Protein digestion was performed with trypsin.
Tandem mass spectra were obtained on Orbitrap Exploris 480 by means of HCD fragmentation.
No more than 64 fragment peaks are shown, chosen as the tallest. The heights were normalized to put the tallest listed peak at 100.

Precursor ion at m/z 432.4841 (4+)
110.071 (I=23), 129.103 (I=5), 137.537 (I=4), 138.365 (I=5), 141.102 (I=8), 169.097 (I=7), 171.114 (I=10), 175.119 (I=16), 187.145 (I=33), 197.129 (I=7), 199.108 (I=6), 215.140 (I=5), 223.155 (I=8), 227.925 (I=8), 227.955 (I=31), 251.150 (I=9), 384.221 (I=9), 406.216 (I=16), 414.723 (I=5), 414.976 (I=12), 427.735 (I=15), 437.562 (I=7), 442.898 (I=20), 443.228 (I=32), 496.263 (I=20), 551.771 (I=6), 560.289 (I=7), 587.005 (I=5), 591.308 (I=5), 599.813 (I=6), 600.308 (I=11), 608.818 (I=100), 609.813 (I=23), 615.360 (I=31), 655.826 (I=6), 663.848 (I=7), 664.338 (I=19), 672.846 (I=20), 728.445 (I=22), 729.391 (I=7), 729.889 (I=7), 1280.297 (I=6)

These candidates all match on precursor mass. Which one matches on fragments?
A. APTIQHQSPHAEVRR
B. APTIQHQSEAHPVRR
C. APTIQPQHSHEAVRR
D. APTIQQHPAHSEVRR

C. Matched b and y ions stand at 7 for A, 6 for B, 10 for C and 7 for D.

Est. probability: 99%
Fragment ions: 175.119 y1, 384.221 y6^2, 427.735 y7^2, 496.263 y8^2, 560.289 y9^2, 608.818 y10^2, 406.216 y10^3, 672.846 y11^2, 729.391 y12^2, 414.723 y14^4, 169.097 b2, 551.771 y9-NH3^2, 599.813 y10-H2O^2, 600.308 y10-NH3^2, 663.848 y11-H2O^2, 664.338 y11-NH3^2, 591.308 b6-NH3, 141.102 a2, 171.114 int. AV, 187.145 int. TI-CO, 197.129 int. TI-H2O, 199.108 int. PT, 215.140 int. TI, 110.071 imm(H), 729.889 y12^2 iso1